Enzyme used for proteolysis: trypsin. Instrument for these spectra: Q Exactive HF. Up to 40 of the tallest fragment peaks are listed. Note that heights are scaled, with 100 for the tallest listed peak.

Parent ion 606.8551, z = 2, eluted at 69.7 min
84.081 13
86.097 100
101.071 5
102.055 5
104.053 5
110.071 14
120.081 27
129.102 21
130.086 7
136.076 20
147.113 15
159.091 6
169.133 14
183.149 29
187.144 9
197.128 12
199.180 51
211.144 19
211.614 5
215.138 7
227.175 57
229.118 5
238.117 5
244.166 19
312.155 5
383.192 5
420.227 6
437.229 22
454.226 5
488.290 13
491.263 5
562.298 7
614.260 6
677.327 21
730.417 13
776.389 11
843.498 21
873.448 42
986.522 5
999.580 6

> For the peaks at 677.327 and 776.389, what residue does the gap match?
That is a gap of 99.062, so it matches valine (V) (residue mass 99.068).

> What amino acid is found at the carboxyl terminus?
Lysine, K.

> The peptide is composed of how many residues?
Peptide length = 11 residues.

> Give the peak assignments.
| m/z | ion |
|---|---|
| 86.097 | imm L/I |
| 227.175 | b2 |
| 199.180 | a2 |
| 873.448 | y8 |
| 183.149 | LP-CO internal |
| 437.229 | y8 2+ |
| 129.102 | y1-H2O |
| 677.327 | y6 |
| 211.144 | LP internal |
| 147.113 | y1 |
| 169.133 | PV-CO internal |
| 84.081 | imm K-NH3 |
| 197.128 | PV internal |
| 776.389 | y7 |
| 562.298 | y5 |
| 130.086 | y1-NH3 |
| 420.227 | y3 |
| 614.260 | PVDAAC(cam) internal |
| 986.522 | y9 |
| 491.263 | y4 |
| 454.226 | PVDAA internal |
| 383.192 | PVDA internal |
| 312.155 | PVD internal |

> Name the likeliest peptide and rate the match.
LLLPVDAAC(cam)IK
Posterior probability: 99%
Lower-ranked matches: nothing close

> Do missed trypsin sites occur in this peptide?
Missed sites: 0.

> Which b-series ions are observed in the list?
b2.